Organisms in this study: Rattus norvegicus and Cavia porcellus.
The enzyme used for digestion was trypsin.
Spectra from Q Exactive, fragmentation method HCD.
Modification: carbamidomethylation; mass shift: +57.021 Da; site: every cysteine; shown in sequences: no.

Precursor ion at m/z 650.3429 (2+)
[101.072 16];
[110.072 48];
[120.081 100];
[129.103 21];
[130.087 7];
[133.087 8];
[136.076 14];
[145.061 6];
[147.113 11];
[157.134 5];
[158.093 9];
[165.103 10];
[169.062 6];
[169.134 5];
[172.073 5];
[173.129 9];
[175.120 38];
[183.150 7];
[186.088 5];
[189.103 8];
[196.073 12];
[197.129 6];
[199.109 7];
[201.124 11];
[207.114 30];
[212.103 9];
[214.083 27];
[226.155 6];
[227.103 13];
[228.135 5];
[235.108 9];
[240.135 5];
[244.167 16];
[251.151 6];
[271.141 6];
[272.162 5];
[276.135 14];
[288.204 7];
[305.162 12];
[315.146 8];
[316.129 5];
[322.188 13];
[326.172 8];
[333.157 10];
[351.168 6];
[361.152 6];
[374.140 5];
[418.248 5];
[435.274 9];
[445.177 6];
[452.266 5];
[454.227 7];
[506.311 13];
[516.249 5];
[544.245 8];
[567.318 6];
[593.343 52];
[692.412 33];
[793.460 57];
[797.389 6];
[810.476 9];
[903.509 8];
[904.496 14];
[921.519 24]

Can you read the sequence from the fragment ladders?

The precursor has m/z 650.3429 and charge 2+, which gives a neutral mass of 1298.671 Da.

y ions: C-terminus first, starting mass water plus a proton (19.018):
y1 175.120: +156.102 = R
y2 322.188: +147.068 = F
y3 435.274: +113.086 = L/I
y4 506.311: +71.037 = A
y5 593.343: +87.032 = S
y6 692.412: +99.069 = V
y7 793.460: +101.048 = T
y8 921.519: +128.059 = Q
Gap between the last y ion and the whole peptide (MH+): 378.16 = a gap, not read here

From these steps alone: [378.16]QTVSALFR. Each L may be isoleucine.

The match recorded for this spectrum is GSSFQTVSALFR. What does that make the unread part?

GSSF weighs 378.154, for the gap of 378.16.
Whole peptide: calculated 1298.662 Da, measured 1298.671.

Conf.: 99%
Peaks accounted for:
175.120  y_1
322.188  y_2
435.274  y_3
506.311  y_4
593.343  y_5
692.412  y_6
793.460  y_7
921.519  y_8
145.061  b_2
158.093  y_1-17
305.162  y_2-17
418.248  y_3-17
903.509  y_8-18
904.496  y_8-17
214.083  b_3-18
361.152  b_4-18
173.129  TV-28 internal
201.124  TV internal
207.114  SF-28 internal
235.108  SF internal
272.162  SAL internal
276.135  FQ internal
101.072  imm Q
120.081  imm F